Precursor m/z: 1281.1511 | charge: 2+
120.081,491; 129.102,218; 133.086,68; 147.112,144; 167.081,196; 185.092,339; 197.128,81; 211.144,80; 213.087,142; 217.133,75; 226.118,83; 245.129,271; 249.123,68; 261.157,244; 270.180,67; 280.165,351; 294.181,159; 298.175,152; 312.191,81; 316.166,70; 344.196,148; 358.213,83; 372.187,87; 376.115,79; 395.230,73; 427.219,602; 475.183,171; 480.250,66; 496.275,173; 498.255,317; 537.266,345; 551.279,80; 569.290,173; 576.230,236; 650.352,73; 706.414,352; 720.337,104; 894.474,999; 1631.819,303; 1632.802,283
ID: ITFPSIEAAPAFSTSFPFIFENK (highly likely, 90%)
Modifications: none | Formula: C124H177N25O34 | Theoretical neutral mass: 2560.2890 Da | Error: -0.5 ppm | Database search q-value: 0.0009 | Measured neutral mass: 2560.288 Da
Annotated peaks: 120.08 (immonium F), 129.10 (y1-H2O), 147.11 (y1), 197.13 (b2-H2O), 261.16 (y2), 280.17 (int(PSI-H2O)), 298.18 (int(PSI)), 316.17 (int(PAF)), 344.20 (b3-H2O), 358.21 (int(PFI)), 372.19 (y3-H2O), 427.22 (int(PSIE)), 498.26 (int(PSIEA)), 537.27 (y4), 569.29 (int(PSIEAA)), 650.35 (y5), 894.47 (y7), 1631.82 (y14)

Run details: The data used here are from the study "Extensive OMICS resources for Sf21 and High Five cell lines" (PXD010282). Organisms in this study: Spodoptera frugiperda and Trichoplusia ni. Sample details: strain: Sf21; material: cells; extract: tryptic peptides, high pH reversed-phase prefractionated; method: MaxQuant Andromeda peak list, HCD FTMS. Proteolysis: trypsin. Note that fragments of known charge are reported as if singly charged.